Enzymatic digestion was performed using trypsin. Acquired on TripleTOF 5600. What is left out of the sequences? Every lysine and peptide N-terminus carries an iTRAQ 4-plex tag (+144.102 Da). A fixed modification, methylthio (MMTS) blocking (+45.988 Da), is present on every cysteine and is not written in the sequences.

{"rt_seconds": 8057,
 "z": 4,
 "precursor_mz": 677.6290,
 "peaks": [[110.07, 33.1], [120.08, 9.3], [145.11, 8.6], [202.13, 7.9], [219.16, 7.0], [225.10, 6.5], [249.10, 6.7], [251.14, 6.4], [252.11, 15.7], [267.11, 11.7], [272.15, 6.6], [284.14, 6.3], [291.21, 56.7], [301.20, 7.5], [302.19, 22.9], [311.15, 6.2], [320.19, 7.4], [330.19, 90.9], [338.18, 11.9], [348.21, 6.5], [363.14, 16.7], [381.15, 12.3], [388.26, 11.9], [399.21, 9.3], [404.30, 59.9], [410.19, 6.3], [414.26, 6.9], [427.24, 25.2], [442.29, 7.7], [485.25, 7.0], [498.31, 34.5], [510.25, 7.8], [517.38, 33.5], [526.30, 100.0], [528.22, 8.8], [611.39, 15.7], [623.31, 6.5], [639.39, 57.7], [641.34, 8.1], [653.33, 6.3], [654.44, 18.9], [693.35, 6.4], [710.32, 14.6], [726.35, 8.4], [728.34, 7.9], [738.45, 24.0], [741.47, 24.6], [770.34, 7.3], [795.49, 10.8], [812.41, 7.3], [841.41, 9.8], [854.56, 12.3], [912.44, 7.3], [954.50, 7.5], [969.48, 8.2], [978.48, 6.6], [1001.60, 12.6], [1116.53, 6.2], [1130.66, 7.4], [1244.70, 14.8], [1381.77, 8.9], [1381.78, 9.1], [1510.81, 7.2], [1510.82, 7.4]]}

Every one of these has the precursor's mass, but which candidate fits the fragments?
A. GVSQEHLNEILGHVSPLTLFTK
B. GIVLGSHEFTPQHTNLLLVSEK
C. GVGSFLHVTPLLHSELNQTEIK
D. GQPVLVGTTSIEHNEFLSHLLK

Candidate D. The counts of b and y ions that match are 3 for A, 2 for B, 4 for C and 17 for D.

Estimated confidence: 0.99
Peak annotations:
| m/z | ion |
|---|---|
| 291.21 | y1 +K |
| 404.30 | y2 +L |
| 517.38 | y3 +L |
| 654.44 | y4 +H |
| 741.47 | y5 +S |
| 854.56 | y6 +L |
| 1130.66 | y8 +EF |
| 1244.70 | y9 +N |
| 1381.77 | y10 +H |
| 1510.81 | y11 +E |
| 202.13 | b1 +G |
| 330.19 | b2 +Q |
| 427.24 | b3 +P |
| 526.30 | b4 +V |
| 639.39 | b5 +L |
| 738.45 | b6 +V |
| 795.49 | b7 +G |
| 302.19 | a2 |
| 498.31 | a4 |
| 225.10 | internal SH |
| 267.11 | internal EH |
| 338.18 | internal LSH |
| 381.15 | internal EHN |
| 528.22 | internal HNEF |
| 110.07 | imm H |
| 120.08 | imm F |
| 145.11 | intact tag |